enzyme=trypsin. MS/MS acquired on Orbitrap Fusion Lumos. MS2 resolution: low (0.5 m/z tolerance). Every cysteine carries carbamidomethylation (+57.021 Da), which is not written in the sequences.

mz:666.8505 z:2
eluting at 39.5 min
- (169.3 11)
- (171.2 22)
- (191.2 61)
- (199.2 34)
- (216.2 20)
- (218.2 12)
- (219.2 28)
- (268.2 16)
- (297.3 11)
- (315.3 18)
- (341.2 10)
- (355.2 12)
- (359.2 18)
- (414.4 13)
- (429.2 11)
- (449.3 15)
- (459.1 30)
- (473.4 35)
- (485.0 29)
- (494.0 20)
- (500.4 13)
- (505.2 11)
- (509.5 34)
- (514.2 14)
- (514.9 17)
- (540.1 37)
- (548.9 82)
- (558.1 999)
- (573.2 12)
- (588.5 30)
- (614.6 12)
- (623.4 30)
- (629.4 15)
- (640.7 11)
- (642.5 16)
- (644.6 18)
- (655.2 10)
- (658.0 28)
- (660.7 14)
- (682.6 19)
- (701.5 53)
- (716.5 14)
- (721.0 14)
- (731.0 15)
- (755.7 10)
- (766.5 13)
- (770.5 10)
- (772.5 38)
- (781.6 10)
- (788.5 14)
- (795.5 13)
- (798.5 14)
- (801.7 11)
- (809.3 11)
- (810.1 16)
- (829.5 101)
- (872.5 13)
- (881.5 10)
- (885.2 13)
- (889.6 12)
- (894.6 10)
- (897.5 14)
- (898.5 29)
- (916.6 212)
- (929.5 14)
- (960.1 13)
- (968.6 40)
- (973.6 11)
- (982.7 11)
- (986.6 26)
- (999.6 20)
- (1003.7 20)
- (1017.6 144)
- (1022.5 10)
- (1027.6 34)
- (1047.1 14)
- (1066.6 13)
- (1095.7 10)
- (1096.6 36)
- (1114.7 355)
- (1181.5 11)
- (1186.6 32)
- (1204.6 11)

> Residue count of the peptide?
The peptide has 13 residues.

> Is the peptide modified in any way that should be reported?
No modification to report.

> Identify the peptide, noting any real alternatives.
SMPTSGAIDRVAK [0.99]

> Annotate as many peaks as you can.
a2 at 191.2, b2 at 219.2, y9++ at 459.1, y4 at 473.4, y10++ at 509.5, y11-H2O++ at 548.9, y11++ at 558.1, y5 at 588.5, y12++ at 623.4, precursor-H2O++ at 658.0, y6 at 701.5, y7 at 772.5, y8 at 829.5, y9-H2O at 898.5, y9 at 916.6, y10 at 1017.6, y11-H2O at 1096.6, y11 at 1114.7, b12 at 1186.6

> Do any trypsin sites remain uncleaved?
After R10; 1 in total.

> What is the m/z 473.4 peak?
You are looking at y4 at m/z 473.4, which corresponds to the last 4 residues (RVAK), charge 1+.

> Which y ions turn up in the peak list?
y4, y5, y6, y7, y8, y9, y10, y11 and y12.

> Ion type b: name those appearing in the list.
b2 and b12.